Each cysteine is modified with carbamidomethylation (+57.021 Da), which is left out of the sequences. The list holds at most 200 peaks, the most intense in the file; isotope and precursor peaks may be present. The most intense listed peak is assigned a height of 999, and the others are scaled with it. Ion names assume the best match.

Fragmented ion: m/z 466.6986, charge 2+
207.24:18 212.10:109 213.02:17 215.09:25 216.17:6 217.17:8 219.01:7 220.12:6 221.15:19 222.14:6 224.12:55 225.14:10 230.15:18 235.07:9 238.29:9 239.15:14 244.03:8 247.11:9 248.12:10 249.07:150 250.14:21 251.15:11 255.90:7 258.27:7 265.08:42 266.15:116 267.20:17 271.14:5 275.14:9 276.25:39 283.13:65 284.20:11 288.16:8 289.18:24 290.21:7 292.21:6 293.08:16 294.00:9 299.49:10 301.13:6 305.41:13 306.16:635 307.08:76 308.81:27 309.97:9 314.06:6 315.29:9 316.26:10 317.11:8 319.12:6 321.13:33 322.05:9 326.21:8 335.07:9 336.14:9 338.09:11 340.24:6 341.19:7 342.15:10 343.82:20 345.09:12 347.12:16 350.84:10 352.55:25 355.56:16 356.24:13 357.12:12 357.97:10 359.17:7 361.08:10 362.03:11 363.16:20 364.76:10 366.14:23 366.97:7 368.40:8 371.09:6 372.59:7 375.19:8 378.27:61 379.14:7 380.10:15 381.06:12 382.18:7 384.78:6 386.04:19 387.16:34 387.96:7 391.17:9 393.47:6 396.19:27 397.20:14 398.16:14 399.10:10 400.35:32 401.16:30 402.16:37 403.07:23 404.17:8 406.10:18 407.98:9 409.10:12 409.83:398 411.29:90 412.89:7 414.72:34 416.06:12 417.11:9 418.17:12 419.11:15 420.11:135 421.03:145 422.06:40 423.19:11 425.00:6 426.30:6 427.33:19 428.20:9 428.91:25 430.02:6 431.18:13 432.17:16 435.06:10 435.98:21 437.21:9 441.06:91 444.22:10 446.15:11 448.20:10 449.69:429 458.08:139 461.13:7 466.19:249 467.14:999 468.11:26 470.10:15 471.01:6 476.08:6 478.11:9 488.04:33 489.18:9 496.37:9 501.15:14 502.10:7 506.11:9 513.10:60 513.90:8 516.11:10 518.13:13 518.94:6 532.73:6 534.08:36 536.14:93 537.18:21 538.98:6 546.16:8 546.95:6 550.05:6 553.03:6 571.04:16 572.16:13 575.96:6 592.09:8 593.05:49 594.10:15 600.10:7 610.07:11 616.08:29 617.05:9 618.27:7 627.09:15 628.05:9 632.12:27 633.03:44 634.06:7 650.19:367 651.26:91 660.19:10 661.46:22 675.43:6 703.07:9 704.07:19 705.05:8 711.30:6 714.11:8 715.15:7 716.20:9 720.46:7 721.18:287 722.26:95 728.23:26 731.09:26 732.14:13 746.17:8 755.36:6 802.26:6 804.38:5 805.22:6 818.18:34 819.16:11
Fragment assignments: 306.16 = y2, 421.03 = y3, 536.14 = y4, 650.19 = y5, 721.18 = y6, 409.83 = y7++, 212.10 = b2, 283.13 = b3, 627.09 = b6, 518.13 = y4-H2O, 265.08 = b3-H2O, 266.15 = b3-NH3, 380.10 = b4-NH3, 422.06 = y3 M+1, 518.94 = y4-H2O M+1, 537.18 = y4 M+1, 651.26 = y5 M+1, 722.26 = y6 M+1
Hits:
  NPANDDMR [0.99]
PTMs: none
Formula: C35H57N13O15S
Protein's organism: Bacillus subtilis
Precursor neutral mass: 931.383 Da
Order not shown by the fragments: M7-R8

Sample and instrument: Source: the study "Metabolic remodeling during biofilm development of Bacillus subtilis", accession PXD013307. Sampled organism(s): Bacillus subtilis subsp. subtilis NCIB 3610 = ATCC 6051 = DSM 10. Recorded for this sample: strain: NCIB 3610; material: pellicle biofilm cells; time: 32 h. Peptides were produced with trypsin as the protease. The experiment used HCD for fragmentation. Fragments were measured at unit resolution, so match them within 0.5 m/z.